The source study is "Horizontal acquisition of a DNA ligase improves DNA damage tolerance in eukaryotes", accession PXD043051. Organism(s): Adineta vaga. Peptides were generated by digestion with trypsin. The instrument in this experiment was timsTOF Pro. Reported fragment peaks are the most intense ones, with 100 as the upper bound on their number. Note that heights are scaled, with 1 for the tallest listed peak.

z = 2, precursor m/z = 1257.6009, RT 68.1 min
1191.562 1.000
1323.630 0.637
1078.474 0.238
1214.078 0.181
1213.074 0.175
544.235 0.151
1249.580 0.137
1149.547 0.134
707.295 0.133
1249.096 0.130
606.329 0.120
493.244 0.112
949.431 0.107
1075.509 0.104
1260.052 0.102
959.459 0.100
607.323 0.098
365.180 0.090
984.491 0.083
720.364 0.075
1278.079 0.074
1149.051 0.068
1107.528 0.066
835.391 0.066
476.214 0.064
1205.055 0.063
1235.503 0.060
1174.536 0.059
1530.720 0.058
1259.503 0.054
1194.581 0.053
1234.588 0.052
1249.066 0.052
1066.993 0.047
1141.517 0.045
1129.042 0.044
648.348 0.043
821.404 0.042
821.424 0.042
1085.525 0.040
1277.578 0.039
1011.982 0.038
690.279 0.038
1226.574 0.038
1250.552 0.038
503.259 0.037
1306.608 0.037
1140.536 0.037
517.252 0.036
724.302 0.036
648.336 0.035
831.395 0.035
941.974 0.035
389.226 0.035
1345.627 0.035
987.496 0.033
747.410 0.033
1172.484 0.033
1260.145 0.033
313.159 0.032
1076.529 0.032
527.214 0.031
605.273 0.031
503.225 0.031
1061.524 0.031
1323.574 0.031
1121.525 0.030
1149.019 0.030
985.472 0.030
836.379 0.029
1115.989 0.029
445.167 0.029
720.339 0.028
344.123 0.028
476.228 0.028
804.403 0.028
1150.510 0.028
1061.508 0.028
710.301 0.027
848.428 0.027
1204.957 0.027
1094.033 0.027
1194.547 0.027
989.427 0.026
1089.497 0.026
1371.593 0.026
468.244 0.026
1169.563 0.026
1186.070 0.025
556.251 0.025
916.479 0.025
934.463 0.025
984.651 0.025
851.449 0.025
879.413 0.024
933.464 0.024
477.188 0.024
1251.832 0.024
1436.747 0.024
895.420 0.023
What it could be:
1) SGNADVYKNEIPGGQYTNLQFQA 99%
Modifications: none; Molecular formula: C110H164N30O38; Error: +2.0 ppm; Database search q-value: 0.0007; Neutral mass: 2513.187 Da; Residues whose order the peaks leave open: G2-D5, G14-Q15
Annotation:
  365.180 y3
  445.167 b5
  476.214 y4-NH3
  493.244 y4
  503.225 int(PGGQY)
  503.259 int(NLQF)
  527.214 b6-NH3
  544.235 b6
  606.329 y5
  690.279 b7-NH3
  707.295 b7
  720.364 y6
  821.424 y7
  835.391 b8
  949.431 b9
  984.491 y8
  1066.993 b20-NH3^2+
  1075.509 b20^2+
  1078.474 b10
  1140.536 b21-NH3^2+
  1149.051 b21^2+
  1149.547 b21^2+ isotope
  1169.563 y10
  1174.536 b11-NH3
  1191.562 b11
  1205.055 y22-H2O^2+
  1213.074 b22^2+
  1214.078 y22^2+
  1226.574 y11
  1249.096 parent-NH3^2+
  1306.608 y12-NH3
  1323.630 y12
  1345.627 b13
  1530.720 b15